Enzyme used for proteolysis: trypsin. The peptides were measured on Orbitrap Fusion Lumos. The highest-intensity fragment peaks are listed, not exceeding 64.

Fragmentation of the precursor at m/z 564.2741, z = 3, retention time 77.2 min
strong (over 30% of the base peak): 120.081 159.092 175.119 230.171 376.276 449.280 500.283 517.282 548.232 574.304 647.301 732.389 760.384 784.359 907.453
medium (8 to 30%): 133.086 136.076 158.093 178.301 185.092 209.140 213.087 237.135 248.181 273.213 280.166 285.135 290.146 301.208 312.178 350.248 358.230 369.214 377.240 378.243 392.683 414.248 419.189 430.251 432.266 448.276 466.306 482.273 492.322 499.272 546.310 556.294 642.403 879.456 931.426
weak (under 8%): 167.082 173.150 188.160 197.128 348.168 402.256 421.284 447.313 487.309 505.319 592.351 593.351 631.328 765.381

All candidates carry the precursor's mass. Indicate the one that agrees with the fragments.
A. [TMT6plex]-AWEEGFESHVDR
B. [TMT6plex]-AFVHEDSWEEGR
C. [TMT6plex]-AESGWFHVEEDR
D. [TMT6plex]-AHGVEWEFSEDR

Choose C, [TMT6plex]-AESGWFHVEEDR. In terms of matched b and y ions, the counts are 3 for A, 3 for B, 14 for C and 4 for D.

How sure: 99%
Matched peaks: y1 (175.119), y2 (290.146), y3 (419.189), y4 (548.232), y5 (647.301), y6 (784.359), y6 2+ (392.683), y7 (931.426), b1 (301.208), b2 (430.251), b3 (517.282), b4 (574.304), b5 (760.384), b6 (907.453), y1-NH3 (158.093), b3-H2O (499.272), b4-H2O (556.294), a1 (273.213), a2 (402.256), a4 (546.310), a5 (732.389), a6 (879.456), HV-CO internal (209.140), HV internal (237.135), FH internal (285.135), Imm-F (120.081), Imm-W (159.092), tag ion (230.171)